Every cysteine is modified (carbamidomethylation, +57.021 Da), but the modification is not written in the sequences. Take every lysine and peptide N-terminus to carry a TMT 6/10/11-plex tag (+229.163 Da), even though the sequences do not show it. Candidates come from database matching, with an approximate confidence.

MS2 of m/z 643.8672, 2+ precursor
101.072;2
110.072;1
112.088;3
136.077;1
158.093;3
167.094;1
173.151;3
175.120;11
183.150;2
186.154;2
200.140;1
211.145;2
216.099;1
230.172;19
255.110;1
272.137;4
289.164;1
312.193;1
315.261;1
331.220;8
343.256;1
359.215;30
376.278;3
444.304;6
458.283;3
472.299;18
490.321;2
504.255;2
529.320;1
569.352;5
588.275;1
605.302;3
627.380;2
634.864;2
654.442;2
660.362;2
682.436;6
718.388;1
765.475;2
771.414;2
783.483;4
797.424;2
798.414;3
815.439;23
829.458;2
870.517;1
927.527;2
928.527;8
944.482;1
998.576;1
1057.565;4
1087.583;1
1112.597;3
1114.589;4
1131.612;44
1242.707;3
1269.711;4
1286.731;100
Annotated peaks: 101.072 Q immonium; 112.088 R-NH3 immonium; 158.093 y1-NH3; 175.120 y1; 230.172 tag ion; 272.137 y2-NH3; 289.164 y2; 312.193 int. PIT; 331.220 a1; 359.215 b1; 444.304 a2; 472.299 b2; 504.255 y4; 569.352 b3; 588.275 y5-NH3; 605.302 y5; 634.864 prec-H2O 2+; 654.442 a4; 682.436 b4; 718.388 y6; 765.475 b5-H2O; 783.483 b5; 797.424 y7-H2O; 798.414 y7-NH3; 815.439 y7; 870.517 b6; 928.527 y8; 998.576 b7; 1286.731 prec
Sequence: EIPITSQNR
P(correct): 0.99
Lower-ranked matches: none
PTMs: only the fixed ones; Formula: C52[13C]4H96N15[15N]O18; Monoisotopic mass: 1285.7193 Da; Error: +0.4 ppm; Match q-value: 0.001; From protein: ABC-type transporter, periplasmic component: PAAT family (H16_A0472, Q0KEE9); Protein's organism: Cupriavidus necator; Neutral mass: 1285.720 Da

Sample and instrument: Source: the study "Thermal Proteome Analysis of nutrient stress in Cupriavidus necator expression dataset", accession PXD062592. Sample species: Cupriavidus necator H16. Experimental condition: strain: H16; material: cells. The peptides result from digestion with trypsin. Recorded on Q Exactive. Multiply charged fragments may be listed at their singly charged m/z, since the data were charge-deconvoluted.